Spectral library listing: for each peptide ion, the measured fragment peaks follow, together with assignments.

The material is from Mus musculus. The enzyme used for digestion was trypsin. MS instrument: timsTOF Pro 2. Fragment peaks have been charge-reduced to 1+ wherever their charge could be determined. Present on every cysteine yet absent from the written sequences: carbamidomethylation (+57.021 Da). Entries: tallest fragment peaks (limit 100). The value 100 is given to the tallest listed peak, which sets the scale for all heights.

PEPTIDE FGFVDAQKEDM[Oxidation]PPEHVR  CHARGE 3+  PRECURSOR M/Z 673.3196
352.163 3 b(3)
423.238 2 a(4)
451.237 1 b(4)
520.205 1 internal-KEDM[Oxidation]
566.261 1 b(5)
619.296 1 b(6)-H2O
637.338 2 y(5)
651.986 1 p-CH4SO+++
671.285 1
691.329 1 y(11)++
700.385 1
734.391 9 y(6)
752.357 1
881.436 1 y(7)
1069.423 4
1088.443 2
1284.542 3 b(11)
1351.593 2
1368.607 1
1452.679 4 y(12)
1465.766 1
1536.803 3
1567.709 17 y(13)
1666.780 11 y(14)
1813.848 13 y(15)
1870.874 10 y(16)
1954.938 3
1999.916 2
2010.980 1
2017.934 100 p
2038.016 4
Match probability: 0.99

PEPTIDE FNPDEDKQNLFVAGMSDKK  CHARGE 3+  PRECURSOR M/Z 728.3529
217.096 2
244.094 2
262.116 4 b(2)
275.204 1 y(2)
360.198 2
382.227 2
409.216 2 y(8)-H2O++
457.227 2
477.266 2 y(4)
490.063 2
500.250 3
532.261 2
567.220 3
570.256 2
575.258 1
577.226 1
581.328 2
606.764 3
619.300 3
638.262 2
647.252 3
665.324 4 y(6)
677.309 3
679.990 3
686.645 3
688.316 5
697.325 5
731.393 4
735.338 8
736.366 21 y(7)
741.349 3
755.336 2
760.365 2
834.911 3
835.436 16 y(8)
844.394 2
848.396 5
856.435 3
863.403 3
898.444 2
901.410 2
902.422 3
909.975 2
923.417 3
935.430 6
940.438 3
952.463 2 y(17)-H2O++
958.430 2
959.441 6
974.423 2 b(8)
982.499 8 y(9)
986.453 2
992.455 6
1023.974 2
1045.468 3
1070.473 4 b(9)-H2O
1088.468 7 b(9)
1116.525 2
1122.555 2
1132.504 9
1139.530 2
1140.514 2
1173.554 6 a(10)
1179.536 1
1188.588 3
1201.542 3 b(10)
1227.633 2
1254.556 14
1260.617 2
1310.737 2
1327.539 2
1331.602 3 b(11)-NH3
1348.626 6 b(11)
1379.587 2
1417.829 2
1430.664 2 b(12)-NH3
1433.627 8
1447.684 3 b(12)
1450.642 26
1453.525 2
1466.706 17
1476.684 5
1580.809 1 y(14)
1824.871 4 y(16)
1830.800 2
1893.807 2
1921.931 100 y(17)
1924.958 5
1957.814 3
2019.425 2
2035.980 3 y(18)
2046.936 5
2048.938 2
2053.886 6
2103.021 3
2136.952 4
2167.011 4
2183.038 49 p
2188.095 6
2200.954 19
Match probability: 0.99